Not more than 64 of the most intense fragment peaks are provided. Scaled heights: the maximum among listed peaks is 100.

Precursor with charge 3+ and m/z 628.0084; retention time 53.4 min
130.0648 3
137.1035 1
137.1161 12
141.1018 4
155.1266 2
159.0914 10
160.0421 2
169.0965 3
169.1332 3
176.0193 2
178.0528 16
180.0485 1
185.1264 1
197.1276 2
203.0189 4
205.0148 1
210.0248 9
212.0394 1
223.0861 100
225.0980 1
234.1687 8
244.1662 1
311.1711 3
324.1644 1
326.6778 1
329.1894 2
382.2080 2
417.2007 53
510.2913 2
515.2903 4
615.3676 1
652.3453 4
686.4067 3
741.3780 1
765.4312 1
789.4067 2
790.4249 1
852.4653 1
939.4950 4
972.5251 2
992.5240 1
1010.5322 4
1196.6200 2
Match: APK[Label:13C(6)15N(2)]PVNAWASSLHSVSSK[Label:13C(6)15N(2)], high
Chemical formula: C71[13C]12H132N20[15N]4O25; Share of listed intensity explained: 22%; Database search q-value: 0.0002; Source protein: Inhibitor of Bruton tyrosine kinase (IBTK, Q9P2D0); Protein's organism: Homo sapiens; Neutral mass: 1881.003 Da
Peak annotations: 137.12 is y1-H2O | 141.10 is a2 | 155.13 is y1 | 159.09 is imm(W) | 169.10 is b2 | 326.68 is y6^2 | 329.19 is y3 | 515.29 is y5 | 615.37 is b6 | 652.35 is y6 | 686.41 is b7 | 765.43 is y7 | 789.41 is y15^2 | 852.47 is y8 | 939.50 is y9 | 992.52 is y10-H2O | 1010.53 is y10 | 1196.62 is y11

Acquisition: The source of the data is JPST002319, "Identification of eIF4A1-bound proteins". Sample origin: Homo sapiens. Proteins were proteolysed with trypsin. Instrument = Q Exactive.